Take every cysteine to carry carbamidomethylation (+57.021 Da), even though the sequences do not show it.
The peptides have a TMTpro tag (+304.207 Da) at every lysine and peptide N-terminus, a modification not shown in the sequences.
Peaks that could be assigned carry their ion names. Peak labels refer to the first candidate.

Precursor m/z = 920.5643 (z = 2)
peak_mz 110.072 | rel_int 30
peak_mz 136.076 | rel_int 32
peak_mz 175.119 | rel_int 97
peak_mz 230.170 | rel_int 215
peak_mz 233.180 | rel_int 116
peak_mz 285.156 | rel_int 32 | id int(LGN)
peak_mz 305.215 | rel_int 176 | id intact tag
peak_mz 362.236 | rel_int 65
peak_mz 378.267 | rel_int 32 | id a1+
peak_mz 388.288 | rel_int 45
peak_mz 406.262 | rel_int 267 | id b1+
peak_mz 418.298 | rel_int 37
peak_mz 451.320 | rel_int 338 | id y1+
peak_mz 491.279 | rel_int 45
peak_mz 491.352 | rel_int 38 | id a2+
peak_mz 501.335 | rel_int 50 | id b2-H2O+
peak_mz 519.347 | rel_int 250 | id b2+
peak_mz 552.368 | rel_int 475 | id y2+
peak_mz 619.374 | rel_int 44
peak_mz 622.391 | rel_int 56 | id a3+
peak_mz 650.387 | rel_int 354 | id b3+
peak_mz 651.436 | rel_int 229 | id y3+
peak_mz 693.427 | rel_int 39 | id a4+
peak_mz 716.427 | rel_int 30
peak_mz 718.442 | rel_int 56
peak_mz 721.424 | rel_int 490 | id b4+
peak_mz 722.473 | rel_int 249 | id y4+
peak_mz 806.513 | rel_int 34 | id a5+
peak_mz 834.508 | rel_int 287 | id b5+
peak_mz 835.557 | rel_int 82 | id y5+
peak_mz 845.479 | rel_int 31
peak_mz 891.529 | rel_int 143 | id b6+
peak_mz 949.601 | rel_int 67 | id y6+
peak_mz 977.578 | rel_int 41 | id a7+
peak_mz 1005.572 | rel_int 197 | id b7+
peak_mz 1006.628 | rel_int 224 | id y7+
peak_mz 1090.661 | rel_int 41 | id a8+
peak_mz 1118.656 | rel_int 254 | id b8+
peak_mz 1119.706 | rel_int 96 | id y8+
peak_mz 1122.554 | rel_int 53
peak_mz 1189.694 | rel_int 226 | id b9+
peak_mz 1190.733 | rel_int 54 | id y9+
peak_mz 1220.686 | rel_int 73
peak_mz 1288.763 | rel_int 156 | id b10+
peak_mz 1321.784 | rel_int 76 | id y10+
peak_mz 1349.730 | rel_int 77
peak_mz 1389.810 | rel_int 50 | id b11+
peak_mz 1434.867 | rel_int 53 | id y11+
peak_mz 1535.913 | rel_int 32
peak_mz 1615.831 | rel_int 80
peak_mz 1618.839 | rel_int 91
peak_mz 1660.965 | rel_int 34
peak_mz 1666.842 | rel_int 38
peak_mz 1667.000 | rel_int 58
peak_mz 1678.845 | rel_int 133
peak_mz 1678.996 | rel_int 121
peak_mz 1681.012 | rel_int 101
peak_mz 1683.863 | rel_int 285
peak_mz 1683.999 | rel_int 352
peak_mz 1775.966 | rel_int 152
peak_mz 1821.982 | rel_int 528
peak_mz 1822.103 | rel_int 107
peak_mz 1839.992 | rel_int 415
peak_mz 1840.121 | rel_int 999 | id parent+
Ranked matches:
  TLMALGNLAVTK [0.99]
PTMs: only the fixed ones; Formula: C70[13C]14H148N16[15N]4O22S; Precursor mass error: -0.5 ppm; Intensity explained: 63%; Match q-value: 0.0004; Source protein: Transgelin (TAGLN, A0A9F2KU61); Residues: 170-181; Taxon: Python bivittatus; Observed mass: 1839.114 Da; Order not shown by the fragments: none

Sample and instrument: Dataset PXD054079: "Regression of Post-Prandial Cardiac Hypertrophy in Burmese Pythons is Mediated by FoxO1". The sample under study is from Python bivittatus. Enzyme used for proteolysis: trypsin. Which instrument? Q Exactive HF-X. Charge deconvolution was applied to those fragments whose charge was readable.